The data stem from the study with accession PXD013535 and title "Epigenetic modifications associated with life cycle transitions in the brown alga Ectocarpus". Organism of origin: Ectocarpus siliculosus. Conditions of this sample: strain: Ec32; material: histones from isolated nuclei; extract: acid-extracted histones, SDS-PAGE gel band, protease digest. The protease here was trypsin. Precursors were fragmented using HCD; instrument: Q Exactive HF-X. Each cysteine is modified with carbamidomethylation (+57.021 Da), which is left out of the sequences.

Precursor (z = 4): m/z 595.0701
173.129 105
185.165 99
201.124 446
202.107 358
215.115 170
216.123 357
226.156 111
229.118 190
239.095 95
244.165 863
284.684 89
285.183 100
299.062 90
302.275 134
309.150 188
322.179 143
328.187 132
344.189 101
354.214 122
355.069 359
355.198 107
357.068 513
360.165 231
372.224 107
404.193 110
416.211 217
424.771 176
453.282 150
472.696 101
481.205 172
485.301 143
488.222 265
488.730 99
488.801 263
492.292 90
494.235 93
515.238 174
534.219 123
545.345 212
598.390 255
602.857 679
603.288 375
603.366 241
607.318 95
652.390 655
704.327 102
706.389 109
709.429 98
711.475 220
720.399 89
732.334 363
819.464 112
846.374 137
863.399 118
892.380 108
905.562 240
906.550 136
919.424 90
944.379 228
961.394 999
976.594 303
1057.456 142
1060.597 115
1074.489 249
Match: MRSLDENDLVDIAGHILLQPK
Confidence in the match: confident
Formula: C103H173N29O33S | Error: +1.7 ppm | Protein: Photosystem II extrinsic protein V (psbV, D1J771) | Protein's organism: Ectocarpus siliculosus | Precursor neutral mass: 2376.251 Da | Stretches of unproven order: M1-D5, P20-K21
Ion assignments:
173.129 105 internal-SL-CO
185.165 99 unknown
201.124 446 internal-SL
202.107 358 unknown
215.115 170 unknown
216.123 357 unknown
226.156 111 y2-H2O
229.118 190 internal-LD
239.095 95 unknown
244.165 863 y2
284.684 89 unknown
285.183 100 unknown
299.062 90 unknown
302.275 134 unknown
309.150 188 unknown
322.179 143 unknown
328.187 132 internal-DLV
344.189 101 unknown
354.214 122 y3-H2O
355.069 359 unknown
355.198 107 y3-NH3
357.068 513 unknown
360.165 231 unknown
372.224 107 y3
404.193 110 unknown
416.211 217 unknown
424.771 176 y7++
453.282 150 y8++
472.696 101 b8-NH3++
481.205 172 b8++
485.301 143 unknown
488.222 265 unknown
488.730 99 unknown
488.801 263 y9++
492.292 90 unknown
494.235 93 unknown
515.238 174 unknown
534.219 123 unknown
545.345 212 y10++
598.390 255 y5
602.857 679 y11++
603.288 375 b5
603.366 241 unknown
607.318 95 unknown
652.390 655 y12++
704.327 102 unknown
706.389 109 unknown
709.429 98 unknown
711.475 220 y6
720.399 89 unknown
732.334 363 b6
819.464 112 unknown
846.374 137 b7
863.399 118 unknown
892.380 108 unknown
905.562 240 y8
906.550 136 unknown
919.424 90 unknown
944.379 228 b8-NH3
961.394 999 b8
976.594 303 y9
1057.456 142 b9-NH3
1060.597 115 unknown
1074.489 249 b9